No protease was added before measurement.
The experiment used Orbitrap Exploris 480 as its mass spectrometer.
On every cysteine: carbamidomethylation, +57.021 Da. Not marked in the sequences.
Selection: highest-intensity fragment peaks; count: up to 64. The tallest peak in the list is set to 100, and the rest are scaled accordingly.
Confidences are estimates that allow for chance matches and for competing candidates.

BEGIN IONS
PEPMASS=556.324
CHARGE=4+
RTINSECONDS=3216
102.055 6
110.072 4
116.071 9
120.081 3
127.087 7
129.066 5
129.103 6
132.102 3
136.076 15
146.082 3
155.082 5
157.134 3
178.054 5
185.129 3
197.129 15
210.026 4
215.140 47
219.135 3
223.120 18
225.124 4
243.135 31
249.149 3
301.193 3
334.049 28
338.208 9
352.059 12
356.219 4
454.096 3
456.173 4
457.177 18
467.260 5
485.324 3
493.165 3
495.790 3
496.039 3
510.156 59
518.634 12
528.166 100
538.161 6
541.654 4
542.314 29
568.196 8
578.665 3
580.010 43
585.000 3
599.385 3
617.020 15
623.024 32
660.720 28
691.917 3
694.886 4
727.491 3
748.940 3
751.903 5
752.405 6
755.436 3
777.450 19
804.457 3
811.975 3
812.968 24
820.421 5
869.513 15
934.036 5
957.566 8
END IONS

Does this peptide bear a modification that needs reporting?
No, none to report.

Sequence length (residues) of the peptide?
Number of residues: 20.

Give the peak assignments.
116.071 is y1, 599.385 is y5, 727.491 is y6, 691.917 is y12 2+, 748.940 is y13 2+, 777.450 is y14 2+, 518.634 is y14 3+, 812.968 is y15 2+, 542.314 is y15 3+, 869.513 is y16 2+, 580.010 is y16 3+, 934.036 is y17 2+, 623.024 is y17 3+, 660.720 is y18 3+, 495.790 is y18 4+, 243.135 is b2, 356.219 is b3, 804.457 is y15-NH3 2+, 225.124 is b2-H2O, 338.208 is b3-H2O, 102.055 is a1, 215.140 is a2, 129.066 is AG internal, 157.134 is LA-CO internal, 185.129 is LA internal, 496.039 is y18 4+ isotope

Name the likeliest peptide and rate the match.
EILELAGNAARDNKKTRIIP - very strong, 99%